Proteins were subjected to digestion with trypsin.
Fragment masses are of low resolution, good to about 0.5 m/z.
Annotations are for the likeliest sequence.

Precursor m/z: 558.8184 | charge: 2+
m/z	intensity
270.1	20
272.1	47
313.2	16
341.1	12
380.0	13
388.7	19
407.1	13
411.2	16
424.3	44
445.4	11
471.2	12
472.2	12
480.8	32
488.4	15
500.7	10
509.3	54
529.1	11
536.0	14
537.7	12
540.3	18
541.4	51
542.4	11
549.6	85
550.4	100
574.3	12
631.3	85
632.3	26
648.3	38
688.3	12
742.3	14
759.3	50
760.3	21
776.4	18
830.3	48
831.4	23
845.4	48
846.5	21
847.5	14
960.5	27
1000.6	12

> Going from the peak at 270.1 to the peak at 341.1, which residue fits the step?
The gap equals 71.0 and corresponds to alanine (A), which has a residue mass of 71.0.

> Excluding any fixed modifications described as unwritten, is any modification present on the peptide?
No, none.

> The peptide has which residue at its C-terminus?
Arginine, written R.

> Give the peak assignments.
272.1: y2, 648.3: y5, 776.4: y6, 388.7: y6++, 424.3: y7++, 960.5: y8, 480.8: y8++, 509.3: y9++, 270.1: b3, 341.1: b4, 845.4: b8, 411.2: y3-NH3, 574.3: y4-NH3, 631.3: y5-NH3, 759.3: y6-NH3, 1000.6: y9-NH3, 313.2: a4, 549.6: precursor-H2O++, 632.3: y5-NH3 isotope, 760.3: y6-NH3 isotope, 846.5: b8 isotope

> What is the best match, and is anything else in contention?
VGLAQGYRPR - almost certain